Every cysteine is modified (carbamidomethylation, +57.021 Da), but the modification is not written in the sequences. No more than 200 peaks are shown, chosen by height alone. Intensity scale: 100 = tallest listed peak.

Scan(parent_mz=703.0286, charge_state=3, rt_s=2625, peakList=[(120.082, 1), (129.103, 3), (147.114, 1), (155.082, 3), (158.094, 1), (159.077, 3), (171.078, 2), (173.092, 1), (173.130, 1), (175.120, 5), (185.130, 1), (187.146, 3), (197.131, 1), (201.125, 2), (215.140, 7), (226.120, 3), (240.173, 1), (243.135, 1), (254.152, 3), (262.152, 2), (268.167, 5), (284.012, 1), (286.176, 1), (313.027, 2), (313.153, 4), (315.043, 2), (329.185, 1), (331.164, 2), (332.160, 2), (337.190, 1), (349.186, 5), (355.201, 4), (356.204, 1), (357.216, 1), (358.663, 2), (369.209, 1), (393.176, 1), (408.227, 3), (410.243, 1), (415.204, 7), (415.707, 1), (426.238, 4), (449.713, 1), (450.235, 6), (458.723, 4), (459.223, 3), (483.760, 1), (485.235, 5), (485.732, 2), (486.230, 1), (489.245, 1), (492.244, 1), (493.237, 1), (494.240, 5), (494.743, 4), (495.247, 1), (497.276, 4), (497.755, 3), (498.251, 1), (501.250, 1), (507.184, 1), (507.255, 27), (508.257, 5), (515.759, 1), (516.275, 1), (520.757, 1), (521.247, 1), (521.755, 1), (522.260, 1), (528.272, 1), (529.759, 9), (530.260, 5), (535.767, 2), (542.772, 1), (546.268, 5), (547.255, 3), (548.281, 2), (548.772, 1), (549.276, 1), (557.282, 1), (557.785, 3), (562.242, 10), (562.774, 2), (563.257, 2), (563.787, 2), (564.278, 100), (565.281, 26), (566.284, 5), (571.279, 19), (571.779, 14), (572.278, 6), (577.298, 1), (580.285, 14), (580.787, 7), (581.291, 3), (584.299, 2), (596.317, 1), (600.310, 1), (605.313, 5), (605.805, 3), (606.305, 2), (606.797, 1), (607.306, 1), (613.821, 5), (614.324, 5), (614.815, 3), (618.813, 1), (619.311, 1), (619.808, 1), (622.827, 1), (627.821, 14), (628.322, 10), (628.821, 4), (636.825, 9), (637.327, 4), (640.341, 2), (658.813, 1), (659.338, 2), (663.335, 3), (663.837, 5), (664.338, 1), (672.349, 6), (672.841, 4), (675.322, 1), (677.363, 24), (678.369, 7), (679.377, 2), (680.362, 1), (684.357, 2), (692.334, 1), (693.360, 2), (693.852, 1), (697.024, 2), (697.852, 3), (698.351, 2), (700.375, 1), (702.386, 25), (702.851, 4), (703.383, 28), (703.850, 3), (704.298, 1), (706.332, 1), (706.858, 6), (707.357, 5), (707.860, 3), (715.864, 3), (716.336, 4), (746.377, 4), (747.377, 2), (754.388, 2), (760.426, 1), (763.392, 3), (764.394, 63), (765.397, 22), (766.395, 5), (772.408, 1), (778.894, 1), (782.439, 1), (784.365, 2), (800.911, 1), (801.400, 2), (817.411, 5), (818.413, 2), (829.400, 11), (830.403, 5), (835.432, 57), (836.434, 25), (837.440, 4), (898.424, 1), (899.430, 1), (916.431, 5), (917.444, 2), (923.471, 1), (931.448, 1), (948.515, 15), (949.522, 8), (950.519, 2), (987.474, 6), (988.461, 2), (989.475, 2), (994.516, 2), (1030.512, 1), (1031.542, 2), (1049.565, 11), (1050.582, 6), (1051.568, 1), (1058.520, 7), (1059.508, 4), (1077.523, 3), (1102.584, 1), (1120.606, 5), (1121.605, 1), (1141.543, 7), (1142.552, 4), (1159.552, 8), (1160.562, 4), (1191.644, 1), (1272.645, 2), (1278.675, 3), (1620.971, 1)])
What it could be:
* GSRNM[+15.9949]PGLSAATLASLGGTSSR [0.99]
Bonds covered: 17 of 21; Taxon: Homo sapiens; Measured neutral mass: 2106.064 Da
Peak assignments:
155.082: int PG
158.094: y1-17
159.077: int SA
173.092: int AT
173.130: int LS-28
175.120: y1
185.130: int LA
187.146: int TL-28
197.131: int TL-18
201.125: int LS
215.140: int TL
262.152: y2
268.167: int PGL
286.176: int ATL
329.185: int GLSA
331.164: int SAAT
332.160: y3-17
349.186: y3
355.201: int PGLS
356.204: int PGLS iso1
357.216: int AATL
358.663: b7^2
415.204: b4
426.238: int PGLSA
449.713: b9-18^2
450.235: y4
458.723: b9^2
459.223: b9^2 iso1
485.235: b10-18^2
485.732: b10-18^2 iso1
486.230: b10-18^2 iso2
489.245: y5-18
494.240: b10^2
494.743: b10^2 iso1
495.247: b10^2 iso2
497.276: int PGLSAA
507.255: y5
508.257: y5 iso1
516.275: y11-18^2
520.757: b11-18^2
521.247: b11-17^2
529.759: b11^2
530.260: b11^2 iso1
546.268: y6-18
547.255: y6-17
562.242: b5
564.278: y6
565.281: y6 iso1
566.284: y6 iso2
571.279: b12-18^2
571.779: b12-18^2 iso1
572.278: b12-18^2 iso2
580.285: b12^2
580.787: b12^2 iso1
581.291: b12^2 iso2
596.317: y13^2
627.821: b13-18^2
628.322: b13-18^2 iso1
628.821: b13-18^2 iso2
636.825: b13^2
637.327: b13^2 iso1
663.335: b14-18^2
663.837: b14-17^2
664.338: b14-17^2 iso1
672.349: b14^2
677.363: y7
678.369: y7 iso1
679.377: y7 iso2
697.024: parent-18^3
706.858: b15-18^2
707.357: b15-18^2 iso1
707.860: b15-18^2 iso2
715.864: b15^2
746.377: y8-18
747.377: y8-18 iso1
763.392: b16-18^2
764.394: y8
765.397: y8 iso1
766.395: y8 iso2
772.408: b16^2
800.911: b17^2
817.411: y9-18
818.413: y9-18 iso1
829.400: b8
830.403: b8 iso1
835.432: y9
836.434: y9 iso1
837.440: y9 iso2
898.424: b9-18
899.430: b9-18 iso1
916.431: b9
923.471: b20^2
948.515: y10
949.522: y10 iso1
950.519: y10 iso2
987.474: b10
994.516: b11-64
1030.512: a11
1031.542: y11-18
1049.565: y11
1058.520: b11
1102.584: y12-18
1120.606: y12
1121.605: y12 iso1
1141.543: b12-18
1142.552: b12-18 iso1
1159.552: b12
1160.562: b12 iso1
1191.644: y13
1272.645: b13
1278.675: y14

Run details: Species: Homo sapiens. Digestion was done with trypsin. Fragmentation type: HCD.